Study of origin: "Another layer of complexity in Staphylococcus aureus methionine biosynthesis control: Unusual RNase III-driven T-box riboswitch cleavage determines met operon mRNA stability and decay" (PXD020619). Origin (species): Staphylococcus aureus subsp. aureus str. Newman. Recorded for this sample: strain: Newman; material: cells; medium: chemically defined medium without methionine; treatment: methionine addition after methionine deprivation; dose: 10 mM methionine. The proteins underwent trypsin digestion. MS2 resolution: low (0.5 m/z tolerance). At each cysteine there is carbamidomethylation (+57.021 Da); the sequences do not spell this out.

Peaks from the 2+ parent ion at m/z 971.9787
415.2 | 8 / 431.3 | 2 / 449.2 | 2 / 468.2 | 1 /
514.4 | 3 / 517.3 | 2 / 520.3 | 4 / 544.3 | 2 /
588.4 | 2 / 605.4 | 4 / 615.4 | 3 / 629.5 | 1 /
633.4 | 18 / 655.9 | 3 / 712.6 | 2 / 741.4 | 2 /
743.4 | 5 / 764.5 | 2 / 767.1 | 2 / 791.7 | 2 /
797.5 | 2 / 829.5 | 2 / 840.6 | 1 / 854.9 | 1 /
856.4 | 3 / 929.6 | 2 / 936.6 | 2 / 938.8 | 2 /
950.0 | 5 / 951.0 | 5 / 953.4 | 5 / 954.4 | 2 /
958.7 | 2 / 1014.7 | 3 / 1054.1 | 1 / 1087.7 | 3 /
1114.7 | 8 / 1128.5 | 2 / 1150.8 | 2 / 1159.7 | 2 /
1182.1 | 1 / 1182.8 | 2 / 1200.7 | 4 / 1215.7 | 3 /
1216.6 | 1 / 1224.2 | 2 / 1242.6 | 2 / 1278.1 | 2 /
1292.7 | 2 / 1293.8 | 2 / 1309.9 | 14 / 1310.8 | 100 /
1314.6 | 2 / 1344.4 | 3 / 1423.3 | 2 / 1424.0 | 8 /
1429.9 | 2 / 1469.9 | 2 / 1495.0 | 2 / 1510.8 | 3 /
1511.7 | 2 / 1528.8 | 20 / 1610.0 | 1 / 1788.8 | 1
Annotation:
- y3, 415.2
- y4, 514.4
- y6, 743.4
- y9, 1114.7
- y11, 1310.8
- y11++, 655.9
- y12, 1424.0
- y13, 1495.0
- y16++, 936.6
- b4, 449.2
- b5, 520.3
- b6, 633.4
- b8, 829.5
- b9, 958.7
- b10, 1087.7
- b11, 1200.7
- b14, 1528.8
- b6-H2O, 615.4
- b14-H2O, 1510.8
- a6, 605.4
Proposed sequence: ADFDALPVEELNDVPYK[+8.0142] (prob. 99%)
Calculated mass: 1941.9451 Da | Share of listed intensity explained: 66% | Bonds covered: 10 of 16 | Organism: Staphylococcus aureus